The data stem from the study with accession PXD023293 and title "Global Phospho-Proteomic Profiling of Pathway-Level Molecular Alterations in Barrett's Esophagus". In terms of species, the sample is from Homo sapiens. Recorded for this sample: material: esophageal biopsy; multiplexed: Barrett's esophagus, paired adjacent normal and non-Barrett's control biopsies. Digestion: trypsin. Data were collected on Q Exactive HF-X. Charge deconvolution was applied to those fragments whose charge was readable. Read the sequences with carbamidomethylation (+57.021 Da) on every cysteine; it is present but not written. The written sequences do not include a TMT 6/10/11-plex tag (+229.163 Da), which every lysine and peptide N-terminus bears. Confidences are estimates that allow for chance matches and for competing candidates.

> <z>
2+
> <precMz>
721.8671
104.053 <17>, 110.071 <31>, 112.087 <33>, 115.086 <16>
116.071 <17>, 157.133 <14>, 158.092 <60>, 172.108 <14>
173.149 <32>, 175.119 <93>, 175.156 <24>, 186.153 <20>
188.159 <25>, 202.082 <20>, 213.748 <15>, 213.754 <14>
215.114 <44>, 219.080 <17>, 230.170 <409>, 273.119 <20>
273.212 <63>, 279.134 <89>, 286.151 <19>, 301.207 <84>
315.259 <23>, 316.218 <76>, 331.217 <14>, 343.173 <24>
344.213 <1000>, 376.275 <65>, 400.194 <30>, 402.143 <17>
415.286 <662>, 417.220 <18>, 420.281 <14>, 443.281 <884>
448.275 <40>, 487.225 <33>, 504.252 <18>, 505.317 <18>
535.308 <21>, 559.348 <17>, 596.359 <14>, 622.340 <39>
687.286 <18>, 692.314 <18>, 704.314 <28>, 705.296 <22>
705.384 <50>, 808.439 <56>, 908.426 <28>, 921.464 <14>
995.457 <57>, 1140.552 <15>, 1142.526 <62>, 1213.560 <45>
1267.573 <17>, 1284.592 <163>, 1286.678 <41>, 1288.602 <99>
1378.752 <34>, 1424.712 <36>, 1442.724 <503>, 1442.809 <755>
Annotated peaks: 104.05 is imm. M | 112.09 is imm. R-NH3 | 158.09 is y1-NH3 | 175.12 is y1 | 215.11 is y2-NH3 | 230.17 is whole tag | 273.21 is a1 | 286.15 is y3-NH3 | 301.21 is b1 | 343.17 is y4-NH3 | 400.19 is y5-NH3 | 417.22 is y5 | 420.28 is a2 | 448.28 is b2 | 487.23 is y6-NH3 | 504.25 is y6 | 535.31 is b3 | 622.34 is b4 | 704.31 is y8-H2O | 705.30 is y8-NH3 | 808.44 is b6 | 908.43 is y10 | 921.46 is b7-H2O | 995.46 is y11 | 1140.55 is b10 | 1142.53 is y12 | 1442.72 is prec
Shortlist:
1) AFSSVSMSGGAGR: 0.90
Monoisotopic mass: 1441.7187 Da
Matched intensity: 29%
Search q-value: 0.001
Specificity: one end was not made by the enzyme